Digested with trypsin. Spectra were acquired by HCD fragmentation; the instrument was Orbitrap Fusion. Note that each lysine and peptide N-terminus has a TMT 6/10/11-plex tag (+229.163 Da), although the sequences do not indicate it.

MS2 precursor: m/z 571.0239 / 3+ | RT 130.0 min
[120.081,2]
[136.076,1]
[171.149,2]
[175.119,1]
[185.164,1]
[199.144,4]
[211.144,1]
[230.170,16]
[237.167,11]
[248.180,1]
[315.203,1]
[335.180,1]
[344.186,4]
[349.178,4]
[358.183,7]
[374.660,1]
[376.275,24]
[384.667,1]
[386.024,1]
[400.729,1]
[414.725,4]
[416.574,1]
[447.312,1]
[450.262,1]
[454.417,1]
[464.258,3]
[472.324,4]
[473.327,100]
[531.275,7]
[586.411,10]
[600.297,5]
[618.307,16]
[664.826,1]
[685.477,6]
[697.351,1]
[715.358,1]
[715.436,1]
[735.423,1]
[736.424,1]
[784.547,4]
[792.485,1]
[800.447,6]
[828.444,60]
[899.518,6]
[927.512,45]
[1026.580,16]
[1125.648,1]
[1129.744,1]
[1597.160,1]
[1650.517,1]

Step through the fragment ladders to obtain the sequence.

The 3+ precursor at m/z 571.0239 corresponds to a neutral mass of 1710.050 Da.

The y ladder begins at 19.018 (water plus a proton) and is read from the C-terminus:
y1 376.275: +357.257 = K(+229.16)
y2 473.327: +97.052 = P
y3 586.411: +113.084 = L/I
y4 685.477: +99.066 = V
y5 784.547: +99.070 = V
From the last y ion to the whole peptide (MH+): 926.51 = residues left unassigned

b ladder, read from the N-terminal end, beginning with a proton (1.007):
b2 531.275: +530.268 = a gap that fits D + W, after taking off the terminal +229.16 (order open)
b3 618.307: +87.032 = S
b4 715.358: +97.051 = P
b5 828.444: +113.086 = L/I
b6 927.512: +99.068 = V
b7 1026.580: +99.068 = V
b8 1125.648: +99.068 = V
From the final b ion to the whole peptide (MH+ minus water): 567.40 = residues left unassigned

Together the steps give <gap 530.268>SPLVVVLPK, with each open stretch written as its mass. L = Leu or Ile.

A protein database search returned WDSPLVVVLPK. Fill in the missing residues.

530.268: [TMT6plex]-WD, 530.269 by calculation
The whole peptide comes to 1710.049 Da, against 1710.050 measured.

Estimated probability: 99%
Assigned peaks: 171.149 internal VV-CO | 199.144 internal VV | 211.144 internal PL | 230.170 cleaved tag | 237.167 y2^2 | 376.275 y1 | 473.327 y2 | 531.275 b2 | 586.411 y3 | 600.297 b3-H2O | 618.307 b3 | 685.477 y4 | 697.351 b4-H2O | 715.358 b4 | 784.547 y5 | 800.447 a5 | 828.444 b5 | 899.518 a6 | 927.512 b6 | 1026.580 b7 | 1125.648 b8